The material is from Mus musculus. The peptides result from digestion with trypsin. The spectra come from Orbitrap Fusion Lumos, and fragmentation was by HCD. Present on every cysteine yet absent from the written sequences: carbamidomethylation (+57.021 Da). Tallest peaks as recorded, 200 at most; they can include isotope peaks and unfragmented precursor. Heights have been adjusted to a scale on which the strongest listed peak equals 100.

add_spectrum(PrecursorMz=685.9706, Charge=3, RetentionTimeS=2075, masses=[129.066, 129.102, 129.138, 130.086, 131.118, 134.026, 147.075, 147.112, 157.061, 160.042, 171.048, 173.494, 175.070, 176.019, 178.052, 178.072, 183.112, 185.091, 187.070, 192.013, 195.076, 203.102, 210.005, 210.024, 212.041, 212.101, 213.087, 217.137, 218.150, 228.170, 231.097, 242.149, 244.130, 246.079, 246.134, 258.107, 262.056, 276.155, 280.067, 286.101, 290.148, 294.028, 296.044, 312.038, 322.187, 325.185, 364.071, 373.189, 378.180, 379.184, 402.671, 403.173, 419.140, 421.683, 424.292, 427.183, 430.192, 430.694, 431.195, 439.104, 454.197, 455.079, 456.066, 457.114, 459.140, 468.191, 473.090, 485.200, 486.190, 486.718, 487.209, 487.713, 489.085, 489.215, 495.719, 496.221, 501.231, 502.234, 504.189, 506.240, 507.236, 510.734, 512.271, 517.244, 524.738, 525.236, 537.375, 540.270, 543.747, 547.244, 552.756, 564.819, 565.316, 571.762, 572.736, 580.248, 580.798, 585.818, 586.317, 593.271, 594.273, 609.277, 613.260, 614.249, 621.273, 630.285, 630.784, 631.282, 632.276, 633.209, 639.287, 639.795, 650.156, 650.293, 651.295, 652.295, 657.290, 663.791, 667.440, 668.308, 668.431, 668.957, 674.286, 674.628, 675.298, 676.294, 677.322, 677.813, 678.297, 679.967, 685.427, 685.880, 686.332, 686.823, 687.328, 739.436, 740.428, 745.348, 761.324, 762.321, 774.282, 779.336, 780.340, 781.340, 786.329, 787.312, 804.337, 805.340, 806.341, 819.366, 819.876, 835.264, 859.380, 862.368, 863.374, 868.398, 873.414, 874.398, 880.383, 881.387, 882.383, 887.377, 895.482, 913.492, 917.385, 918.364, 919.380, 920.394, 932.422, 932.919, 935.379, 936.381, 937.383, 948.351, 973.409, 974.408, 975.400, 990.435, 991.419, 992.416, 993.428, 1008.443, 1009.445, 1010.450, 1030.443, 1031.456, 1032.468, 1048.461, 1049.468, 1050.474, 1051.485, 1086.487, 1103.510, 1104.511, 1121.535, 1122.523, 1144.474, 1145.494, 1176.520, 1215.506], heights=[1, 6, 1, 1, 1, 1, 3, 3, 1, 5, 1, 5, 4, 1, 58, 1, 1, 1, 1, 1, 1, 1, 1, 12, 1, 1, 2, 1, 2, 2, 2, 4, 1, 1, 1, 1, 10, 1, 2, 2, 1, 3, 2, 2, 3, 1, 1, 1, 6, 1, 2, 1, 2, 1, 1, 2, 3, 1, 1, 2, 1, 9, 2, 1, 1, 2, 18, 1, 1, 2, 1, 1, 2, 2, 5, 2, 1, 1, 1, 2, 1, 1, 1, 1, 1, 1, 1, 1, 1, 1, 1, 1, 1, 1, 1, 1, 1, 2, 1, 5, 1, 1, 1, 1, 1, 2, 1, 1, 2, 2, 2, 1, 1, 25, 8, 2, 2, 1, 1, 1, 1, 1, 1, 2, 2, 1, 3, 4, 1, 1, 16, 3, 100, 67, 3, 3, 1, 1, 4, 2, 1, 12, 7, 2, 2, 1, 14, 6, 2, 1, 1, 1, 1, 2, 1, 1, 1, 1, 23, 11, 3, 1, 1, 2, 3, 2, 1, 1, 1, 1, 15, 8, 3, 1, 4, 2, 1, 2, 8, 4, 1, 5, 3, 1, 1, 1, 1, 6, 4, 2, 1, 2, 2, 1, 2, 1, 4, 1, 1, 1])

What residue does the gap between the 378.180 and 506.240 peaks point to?
Gap of 128.060 observed, consistent with residue mass 128.059 for glutamine (Q).

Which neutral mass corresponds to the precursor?
In daltons, 2054.890, from (m/z − 1.00728) × 3.

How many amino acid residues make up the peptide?
Number of residues: 18.

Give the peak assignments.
{"147.11": "y1 +K", "218.15": "y2 +A", "378.18": "y3 +C", "506.24": "y4 +Q", "593.27": "y5 +S", "650.29": "y6 +G", "779.34": "y7 +E", "880.38": "y8 +T", "1008.44": "y9 +Q", "1121.54": "y10 +L", "175.07": "b2 +SS", "419.14": "b4 +ED", "675.30": "b6 +KQ", "804.34": "b7 +E", "402.67": "b7²⁺", "935.38": "b8 +M", "468.19": "b8²⁺", "1048.46": "b9 +L", "524.74": "b9²⁺", "1176.52": "b10 +Q", "639.29": "b11²⁺ +T", "129.10": "y1-H2O", "130.09": "y1-NH3", "489.22": "y4-NH3", "632.28": "y6-H2O", "761.32": "y7-H2O", "862.37": "y8-H2O", "990.44": "y9-H2O", "991.42": "y9-NH3", "495.72": "y9-H2O²⁺", "1103.51": "y10-H2O", "552.76": "y10-NH3²⁺", "932.42": "y16-H2O²⁺", "157.06": "b2-H2O", "286.10": "b3-H2O", "657.29": "b6-H2O", "786.33": "b7-H2O", "787.31": "b7-NH3", "1030.44": "b9-H2O", "580.25": "b10-NH3²⁺", "630.29": "b11-H2O²⁺", "147.08": "a2", "679.97": "precursor-H2O³⁺", "187.07": "internal-EG", "203.10": "internal-TE-CO", "213.09": "internal-TE-H2O", "231.10": "internal-TE", "242.15": "internal-LQ", "244.13": "internal-DK", "258.11": "internal-QE", "373.19": "internal-MLQ", "501.23": "internal-EDKQ", "502.23": "internal-QEML", "517.24": "internal-KQEM", "379.18": "y3 iso1", "403.17": "b7²⁺ iso1", "496.22": "y9-H2O²⁺ iso1", "525.24": "b9²⁺ iso1", "594.27": "y5 iso1", "630.78": "b11-H2O²⁺ iso1", "631.28": "b11-H2O²⁺ iso2", "639.80": "b11²⁺ iso1", "651.30": "y6 iso1", "652.30": "y6 iso2", "762.32": "y7-H2O iso1", "780.34": "y7 iso1", "781.34": "y7 iso2", "805.34": "b7 iso1", "806.34": "b7 iso2", "863.37": "y8-H2O iso1", "881.39": "y8 iso1", "882.38": "y8 iso2", "932.92": "y16-H2O²⁺ iso1", "936.38": "b8 iso1", "937.38": "b8 iso2", "992.42": "y9-NH3 iso1", "993.43": "y9-NH3 iso2", "1009.45": "y9 iso1", "1010.45": "y9 iso2", "1049.47": "b9 iso1", "1050.47": "b9 iso2", "1051.49": "b9 iso3", "1104.51": "y10-H2O iso1"}

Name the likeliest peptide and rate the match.
1. SSEDKQEMLQTEGSQCAK, 99%

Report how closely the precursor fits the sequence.
Error +0.7 ppm vs. calculated m/z 685.9701.

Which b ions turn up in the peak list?
b2, b4, b6, b7, b8, b9, b10 and b11.

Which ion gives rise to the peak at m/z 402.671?
The identity of the m/z 402.671 peak is b7²⁺: the first 7 residues (SSEDKQE), charge 2+.